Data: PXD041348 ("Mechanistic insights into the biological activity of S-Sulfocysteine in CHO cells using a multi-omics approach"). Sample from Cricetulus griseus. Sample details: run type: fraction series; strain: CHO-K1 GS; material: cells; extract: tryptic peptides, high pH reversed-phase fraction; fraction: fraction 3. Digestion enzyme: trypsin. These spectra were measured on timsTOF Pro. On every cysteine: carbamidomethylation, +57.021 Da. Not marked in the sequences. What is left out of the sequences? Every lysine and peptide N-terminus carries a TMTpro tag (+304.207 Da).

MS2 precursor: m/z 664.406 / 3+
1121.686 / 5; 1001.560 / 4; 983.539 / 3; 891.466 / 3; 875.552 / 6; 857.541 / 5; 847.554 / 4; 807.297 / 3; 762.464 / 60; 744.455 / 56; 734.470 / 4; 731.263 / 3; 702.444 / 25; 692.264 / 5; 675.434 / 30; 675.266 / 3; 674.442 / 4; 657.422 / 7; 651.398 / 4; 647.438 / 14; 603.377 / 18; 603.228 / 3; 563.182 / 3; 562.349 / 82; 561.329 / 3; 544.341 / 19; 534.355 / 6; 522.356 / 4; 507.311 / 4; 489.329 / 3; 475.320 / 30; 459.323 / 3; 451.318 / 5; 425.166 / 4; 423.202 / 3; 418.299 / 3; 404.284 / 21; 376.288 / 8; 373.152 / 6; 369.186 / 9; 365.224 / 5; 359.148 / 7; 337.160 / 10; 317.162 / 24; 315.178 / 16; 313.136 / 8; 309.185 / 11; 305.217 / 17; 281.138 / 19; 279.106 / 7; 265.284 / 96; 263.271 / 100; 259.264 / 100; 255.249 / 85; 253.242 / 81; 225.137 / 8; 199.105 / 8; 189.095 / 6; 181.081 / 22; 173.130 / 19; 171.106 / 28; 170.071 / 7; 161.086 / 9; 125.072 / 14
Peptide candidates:
1. LANVPDSILLEAK (prob. 0.90)
Molecular formula: C78[13C]14H157N17[15N]4O26
Calculated mass: 1990.1960 Da
Explained intensity: 6%
Bond coverage: 8 of 12
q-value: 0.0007
Measured neutral mass: 1990.196 Da
Stretches of unproven order: P5-S7
Matched peaks:
418.299: b1
451.318: y1
489.329: b2
522.356: y2
603.377: b3
651.398: y3
702.444: b4
983.539: b7-H2O
1001.560: b7